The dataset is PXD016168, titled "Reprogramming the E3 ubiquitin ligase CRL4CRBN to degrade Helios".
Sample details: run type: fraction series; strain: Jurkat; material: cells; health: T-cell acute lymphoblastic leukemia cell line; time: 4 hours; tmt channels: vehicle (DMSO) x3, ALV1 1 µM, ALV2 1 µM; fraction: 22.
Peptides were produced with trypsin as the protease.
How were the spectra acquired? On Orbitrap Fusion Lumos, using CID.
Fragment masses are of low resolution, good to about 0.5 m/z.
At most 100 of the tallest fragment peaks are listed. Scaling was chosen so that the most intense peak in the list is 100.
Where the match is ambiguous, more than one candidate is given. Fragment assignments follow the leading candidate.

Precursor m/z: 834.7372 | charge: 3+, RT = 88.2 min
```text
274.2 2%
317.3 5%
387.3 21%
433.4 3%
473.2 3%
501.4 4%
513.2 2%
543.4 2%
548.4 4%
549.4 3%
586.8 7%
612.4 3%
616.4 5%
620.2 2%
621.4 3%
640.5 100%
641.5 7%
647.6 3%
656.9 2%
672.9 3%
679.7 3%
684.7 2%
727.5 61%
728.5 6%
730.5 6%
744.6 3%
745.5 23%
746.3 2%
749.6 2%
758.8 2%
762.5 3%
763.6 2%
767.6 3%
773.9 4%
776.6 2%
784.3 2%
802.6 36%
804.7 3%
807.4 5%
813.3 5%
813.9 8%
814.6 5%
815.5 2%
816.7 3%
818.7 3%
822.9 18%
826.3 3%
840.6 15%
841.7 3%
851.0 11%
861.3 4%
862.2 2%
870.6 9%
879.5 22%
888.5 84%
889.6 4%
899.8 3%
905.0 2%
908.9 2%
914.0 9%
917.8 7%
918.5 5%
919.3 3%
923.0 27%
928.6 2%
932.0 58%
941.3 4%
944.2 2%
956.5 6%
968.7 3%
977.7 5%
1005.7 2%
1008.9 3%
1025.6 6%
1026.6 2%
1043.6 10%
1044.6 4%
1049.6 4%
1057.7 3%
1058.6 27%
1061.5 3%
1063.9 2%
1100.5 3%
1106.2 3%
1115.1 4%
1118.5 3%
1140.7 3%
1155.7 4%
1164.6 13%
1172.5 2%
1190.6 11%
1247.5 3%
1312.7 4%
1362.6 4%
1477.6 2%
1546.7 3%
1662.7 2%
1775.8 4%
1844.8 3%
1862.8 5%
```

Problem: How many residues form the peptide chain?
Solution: Its length is 23 residues.

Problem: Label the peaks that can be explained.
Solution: 640.5 = y6; 888.5 = b16++; 727.5 = y7; 932.0 = b17++; 802.6 = y16++; 1058.6 = b20++; 923.0 = b17-H2O++; 745.5 = b5; 879.5 = y18++ or b16-H2O++; 387.3 = y3; 822.9 = b15-H2O++; 840.6 = y8; 1164.6 = b22++; 1190.6 = b10; 851.0 = y17++; 1043.6 = b9; 870.6 = y18-H2O++; 641.5 = y6 isotope; 728.5 = y7 isotope; 956.5 = b8; 1862.8 = b17; 317.3 = b1; 616.4 = b4; 501.4 = b3; 1775.8 = b16; 1312.7 = y13; 1115.1 = b21++; 1362.6 = b12; 1044.6 = b9 isotope; 773.9 = y15++; 841.7 = y8 isotope; 1140.7 = y11; 968.7 = y9; 1247.5 = b11; 1662.7 = b15; 1477.6 = b13; 543.4 = y5; 274.2 = y2; 928.6 = a8; 746.3 = b5 isotope; 944.2 = y19++

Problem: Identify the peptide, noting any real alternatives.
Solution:
  (tmt)-SPSDEGPGSM(ox)GDDGQLSPGVLVR, high

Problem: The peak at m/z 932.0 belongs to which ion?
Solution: The m/z 932.0 peak is b17++, meaning the first 17 residues (SPSDEGPGSMGDDGQLS), charge 2+.

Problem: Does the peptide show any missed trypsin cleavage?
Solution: Missed cleavages: none.

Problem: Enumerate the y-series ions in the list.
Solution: y2, y3, y5, y6, y7, y8, y9, y11, y13, y15, y16, y17 and y19.

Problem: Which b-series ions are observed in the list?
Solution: b1, b3, b4, b5, b8, b9, b10, b11, b12, b13, b15, b16, b17, b20, b21 and b22.